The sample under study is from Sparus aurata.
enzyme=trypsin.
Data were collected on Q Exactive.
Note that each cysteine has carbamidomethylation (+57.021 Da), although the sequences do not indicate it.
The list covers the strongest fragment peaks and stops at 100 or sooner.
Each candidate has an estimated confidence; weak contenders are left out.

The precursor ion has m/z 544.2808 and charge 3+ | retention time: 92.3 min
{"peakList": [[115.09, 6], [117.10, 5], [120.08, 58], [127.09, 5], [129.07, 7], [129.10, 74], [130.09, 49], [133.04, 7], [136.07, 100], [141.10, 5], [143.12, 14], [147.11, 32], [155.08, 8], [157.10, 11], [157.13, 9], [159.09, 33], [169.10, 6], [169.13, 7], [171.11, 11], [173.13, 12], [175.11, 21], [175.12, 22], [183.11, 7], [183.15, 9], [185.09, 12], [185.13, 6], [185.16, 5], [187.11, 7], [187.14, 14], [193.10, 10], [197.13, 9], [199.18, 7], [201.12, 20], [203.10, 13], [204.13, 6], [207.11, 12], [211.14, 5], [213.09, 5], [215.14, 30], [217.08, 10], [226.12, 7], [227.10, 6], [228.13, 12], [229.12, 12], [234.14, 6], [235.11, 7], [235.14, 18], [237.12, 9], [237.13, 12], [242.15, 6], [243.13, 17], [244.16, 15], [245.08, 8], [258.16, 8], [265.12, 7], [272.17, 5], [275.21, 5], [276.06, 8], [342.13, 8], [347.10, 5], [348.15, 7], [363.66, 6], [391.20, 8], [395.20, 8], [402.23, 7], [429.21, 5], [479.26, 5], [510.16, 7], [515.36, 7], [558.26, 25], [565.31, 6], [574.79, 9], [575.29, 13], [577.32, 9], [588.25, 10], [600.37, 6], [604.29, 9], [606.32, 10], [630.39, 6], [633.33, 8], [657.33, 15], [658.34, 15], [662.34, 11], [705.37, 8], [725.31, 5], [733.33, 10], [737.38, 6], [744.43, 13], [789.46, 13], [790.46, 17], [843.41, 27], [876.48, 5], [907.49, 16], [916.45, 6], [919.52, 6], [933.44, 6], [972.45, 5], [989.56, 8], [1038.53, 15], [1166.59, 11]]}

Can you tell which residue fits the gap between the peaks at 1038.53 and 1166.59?
Peak-to-peak difference 128.06; matches glutamine (Q), residue mass 128.06.

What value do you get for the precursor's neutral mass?
In daltons, 1629.821, from (m/z − 1.00728) × 3.

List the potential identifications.
TTYVQMYNDLVRK (99%)

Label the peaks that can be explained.
y1 +K 147.11 | y4 +LVR 515.36 | y5 +D 630.39 | y6 +N 744.43 | y7 +Y 907.49 | y8 +M 1038.53 | y9 +Q 1166.59 | y10++ +V 633.33 | b2 +TT 203.10 | y1-H2O 129.10 | y1-NH3 130.09 | y9-H2O++ 574.79 | b2-H2O 185.09 | b3-H2O 348.15 | a2 175.11 | int YVQ 391.20 | Imm-Y 136.07

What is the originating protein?
RNA polymerase II subunit A C-terminal domain phosphatase SSU72 (SSU72L6, A0A671TGL8), residues 59 to 71.

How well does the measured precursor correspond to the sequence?
The mass error is +1.3 ppm, as the calculated m/z is 544.2801.

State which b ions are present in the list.
b2.